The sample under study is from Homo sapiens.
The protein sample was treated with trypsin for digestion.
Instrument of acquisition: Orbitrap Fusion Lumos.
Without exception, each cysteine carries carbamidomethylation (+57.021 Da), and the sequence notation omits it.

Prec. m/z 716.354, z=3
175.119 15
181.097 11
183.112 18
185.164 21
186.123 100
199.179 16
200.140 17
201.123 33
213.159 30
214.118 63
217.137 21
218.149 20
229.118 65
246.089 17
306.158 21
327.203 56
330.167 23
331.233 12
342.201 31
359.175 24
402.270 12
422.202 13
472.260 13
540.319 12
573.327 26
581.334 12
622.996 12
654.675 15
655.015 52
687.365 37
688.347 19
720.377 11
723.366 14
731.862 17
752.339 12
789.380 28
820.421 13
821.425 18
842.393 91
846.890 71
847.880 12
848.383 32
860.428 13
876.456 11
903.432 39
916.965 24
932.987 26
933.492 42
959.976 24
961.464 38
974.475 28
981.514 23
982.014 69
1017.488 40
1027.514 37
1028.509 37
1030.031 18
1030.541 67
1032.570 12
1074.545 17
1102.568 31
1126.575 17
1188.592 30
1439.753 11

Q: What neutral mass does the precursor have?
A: 2146.040 Da = 3 × (m/z − 1.00728).

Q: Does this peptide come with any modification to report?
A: No reportable modification.

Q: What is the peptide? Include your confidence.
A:
- IDLLDDSCIKNEEAEALAK, 0.99

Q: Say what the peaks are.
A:
y2-H2O	200.140
a2	201.123
y2	218.149
b2	229.118
y3	331.233
b3	342.201
y4	402.270
y12^2+	688.347
y13^2+	731.862
y14^2+	789.380
y15^2+	846.890
y8	860.428
y16^2+	903.432
y17^2+	959.976
y9	974.475
y18^2+	1017.488
y10	1102.568
Probably co-isolated: NVIVNMEPPPQTVAELVGKPSHQMSR (4+, m/z 715.37): y1 175.119, b2 214.118, b3 327.203, y7 842.393, y9 1027.514, y10 1126.575